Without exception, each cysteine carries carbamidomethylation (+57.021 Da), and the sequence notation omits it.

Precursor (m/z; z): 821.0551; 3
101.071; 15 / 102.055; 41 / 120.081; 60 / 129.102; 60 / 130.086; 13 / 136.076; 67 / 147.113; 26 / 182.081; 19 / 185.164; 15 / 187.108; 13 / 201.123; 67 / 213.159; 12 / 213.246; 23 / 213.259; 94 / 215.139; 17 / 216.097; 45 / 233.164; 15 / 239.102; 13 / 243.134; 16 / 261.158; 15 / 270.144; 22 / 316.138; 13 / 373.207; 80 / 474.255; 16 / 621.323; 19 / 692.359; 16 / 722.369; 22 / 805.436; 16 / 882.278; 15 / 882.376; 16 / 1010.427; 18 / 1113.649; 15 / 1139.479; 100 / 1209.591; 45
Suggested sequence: DLCGGHLEGAEIGSTEITFTPEK [90%]
Calculated mass: 2460.1479 Da | Precursor error: -1.8 ppm | Source protein: RNA 3'-terminal phosphate cyclase (RtcA, Q9D7H3) | Species: Mus musculus | Measured neutral mass: 2460.143 Da | Stretches of unproven order: D1-E8, G9-A10, G13-I17, P21-E22
Peaks accounted for: 1139.479 -> b(11), 373.207 -> y(3), 201.123 -> a(2), 120.081 -> immonium F, 129.102 -> y(1)-H2O, 1209.591 -> y(11), 102.055 -> immonium E, 147.113 -> y(1), 722.369 -> y(6), 621.323 -> y(5), 1010.427 -> b(10), 215.139 -> int. IT, 474.255 -> y(4), 882.376 -> b(8), 243.134 -> int. LE, 130.086 -> y(1)-NH3, 187.108 -> y(3)^2

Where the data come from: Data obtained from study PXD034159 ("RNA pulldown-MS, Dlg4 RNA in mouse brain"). Material from Mus musculus was analysed. Sample conditions: material: brain lysate; extract: RNA pulldown eluate (biotin elution). Proteolytic enzyme: trypsin. Recorded on Q Exactive HF.